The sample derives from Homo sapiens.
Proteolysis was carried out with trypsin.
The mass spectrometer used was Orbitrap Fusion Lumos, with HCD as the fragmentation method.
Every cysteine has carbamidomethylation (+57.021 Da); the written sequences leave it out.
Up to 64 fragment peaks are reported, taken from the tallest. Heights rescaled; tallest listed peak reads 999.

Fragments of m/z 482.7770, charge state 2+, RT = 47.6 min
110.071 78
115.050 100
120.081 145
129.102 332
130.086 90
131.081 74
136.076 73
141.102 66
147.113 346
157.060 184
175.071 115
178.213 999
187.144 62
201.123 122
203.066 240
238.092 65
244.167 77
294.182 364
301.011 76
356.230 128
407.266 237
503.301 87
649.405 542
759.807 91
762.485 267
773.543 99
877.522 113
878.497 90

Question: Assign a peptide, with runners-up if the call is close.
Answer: SDIK(gg)LFK
Certainty: 99%
Alternatives: none close

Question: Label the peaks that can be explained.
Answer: 649.405 = y4 | 294.182 = y2 | 147.113 = y1 | 129.102 = y1-H2O | 762.485 = y5 | 203.066 = b2 | 407.266 = y3 | 120.081 = immonium F | 356.230 = int(IK(gg)) | 175.071 = a2 | 877.522 = y6 | 130.086 = y1-NH3 | 503.301 = int(K(gg)LF)

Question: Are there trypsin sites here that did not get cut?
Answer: The peptide contains none.

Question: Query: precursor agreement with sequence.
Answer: Error +0.5 ppm vs. calculated m/z 482.7767.

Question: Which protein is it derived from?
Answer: Serine palmitoyltransferase 1 (SPTLC1, O15269), residues 204 to 210.

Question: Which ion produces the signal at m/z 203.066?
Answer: You are looking at b2 at m/z 203.066, which corresponds to the first 2 residues (SD), charge 1+.